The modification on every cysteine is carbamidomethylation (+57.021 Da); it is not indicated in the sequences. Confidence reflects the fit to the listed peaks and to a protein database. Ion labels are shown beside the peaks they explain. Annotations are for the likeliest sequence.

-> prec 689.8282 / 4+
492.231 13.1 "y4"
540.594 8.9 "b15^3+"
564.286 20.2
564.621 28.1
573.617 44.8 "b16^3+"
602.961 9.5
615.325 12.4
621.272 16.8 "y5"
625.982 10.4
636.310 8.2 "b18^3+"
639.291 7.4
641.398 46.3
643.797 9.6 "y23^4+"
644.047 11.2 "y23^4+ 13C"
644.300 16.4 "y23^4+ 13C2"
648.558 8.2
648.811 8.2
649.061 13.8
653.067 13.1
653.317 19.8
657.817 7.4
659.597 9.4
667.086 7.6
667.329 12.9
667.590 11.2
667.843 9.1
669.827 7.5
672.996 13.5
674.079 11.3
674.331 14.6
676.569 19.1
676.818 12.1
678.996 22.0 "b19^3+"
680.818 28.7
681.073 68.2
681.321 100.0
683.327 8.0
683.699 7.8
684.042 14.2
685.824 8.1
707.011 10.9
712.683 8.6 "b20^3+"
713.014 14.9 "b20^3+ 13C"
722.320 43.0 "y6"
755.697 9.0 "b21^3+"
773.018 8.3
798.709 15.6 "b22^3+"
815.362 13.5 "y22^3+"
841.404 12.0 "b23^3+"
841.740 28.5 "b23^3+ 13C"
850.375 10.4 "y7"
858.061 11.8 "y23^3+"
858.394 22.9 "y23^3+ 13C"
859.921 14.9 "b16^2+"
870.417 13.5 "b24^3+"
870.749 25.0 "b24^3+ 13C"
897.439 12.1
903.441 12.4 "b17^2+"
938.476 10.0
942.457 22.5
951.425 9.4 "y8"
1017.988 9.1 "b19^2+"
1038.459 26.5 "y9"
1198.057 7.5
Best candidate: ALKEGSRDSADKDM(ox)VVSTQTEEKSE
Confidence: 0.99
PTMs: oxidation on M14
Elemental formula: C110H186N32O48S
Calculated monoisotopic mass: 2755.2818 Da
Error: +0.7 ppm
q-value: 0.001
Protein match: Uncharacterized protein (CHLRE_07g352850v5, A8IUC3)
Taxon: Chlamydomonas reinhardtii

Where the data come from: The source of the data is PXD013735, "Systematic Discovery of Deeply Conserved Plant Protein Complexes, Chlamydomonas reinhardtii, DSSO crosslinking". Taxon: Chlamydomonas reinhardtii. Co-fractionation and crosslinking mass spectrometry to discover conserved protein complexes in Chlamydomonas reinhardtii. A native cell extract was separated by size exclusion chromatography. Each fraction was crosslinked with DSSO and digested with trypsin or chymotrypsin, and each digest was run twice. Experimental condition: run type: fraction series; strain: UTEX 90; material: whole-cell native extract; treatment: DSSO crosslinking (0.5 mM, 1 hour); extract: size exclusion chromatography fraction of native extract; fraction: SEC fraction 15. Cleavage enzyme: chymotrypsin. Instrument = Orbitrap Fusion Lumos; fragmentation = CID.